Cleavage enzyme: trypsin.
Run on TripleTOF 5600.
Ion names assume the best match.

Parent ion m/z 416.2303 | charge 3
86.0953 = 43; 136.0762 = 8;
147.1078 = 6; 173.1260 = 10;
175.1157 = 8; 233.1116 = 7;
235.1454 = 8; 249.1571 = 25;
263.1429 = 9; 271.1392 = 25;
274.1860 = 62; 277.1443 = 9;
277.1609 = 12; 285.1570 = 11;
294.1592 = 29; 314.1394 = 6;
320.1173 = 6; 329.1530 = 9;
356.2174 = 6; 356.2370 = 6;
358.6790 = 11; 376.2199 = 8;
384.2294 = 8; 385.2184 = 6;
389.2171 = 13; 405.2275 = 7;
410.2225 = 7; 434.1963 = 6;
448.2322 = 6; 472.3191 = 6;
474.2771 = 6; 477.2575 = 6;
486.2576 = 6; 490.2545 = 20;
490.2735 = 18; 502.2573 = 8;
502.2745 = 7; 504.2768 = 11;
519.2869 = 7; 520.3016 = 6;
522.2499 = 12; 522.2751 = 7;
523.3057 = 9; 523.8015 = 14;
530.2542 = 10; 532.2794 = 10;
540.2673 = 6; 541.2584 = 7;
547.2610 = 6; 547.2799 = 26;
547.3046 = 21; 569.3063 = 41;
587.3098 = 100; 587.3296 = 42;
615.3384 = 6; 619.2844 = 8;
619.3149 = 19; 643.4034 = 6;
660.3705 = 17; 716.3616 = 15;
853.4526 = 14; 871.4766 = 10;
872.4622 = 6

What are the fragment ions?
{"175.12": "y(1)+ +R", "274.19": "y(2)+ +V", "389.22": "y(3)+ +D", "490.25": "y(4)+ +T", "587.31": "y(5)+ +P", "294.16": "y(5)++", "871.48": "y(8)+ +GNL", "376.22": "b(3)+ +IYV", "547.28": "b(5)+ +GN", "660.37": "b(6)+ +L", "569.31": "y(5)-H2O+", "285.16": "y(5)-H2O++", "853.45": "y(8)-H2O+", "477.26": "y(9)-NH3++", "530.25": "b(5)-NH3+", "249.16": "a(2)+", "519.29": "a(5)+", "410.22": "prec-H2O+++", "271.14": "int(VGN)", "86.10": "Imm-L/I", "136.08": "Imm-Y"}

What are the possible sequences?
IYVGNLPTDVR
Conf.: 0.99
Lower-ranked matches: none found

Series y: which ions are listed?
y1, y2, y3, y4, y5 and y8.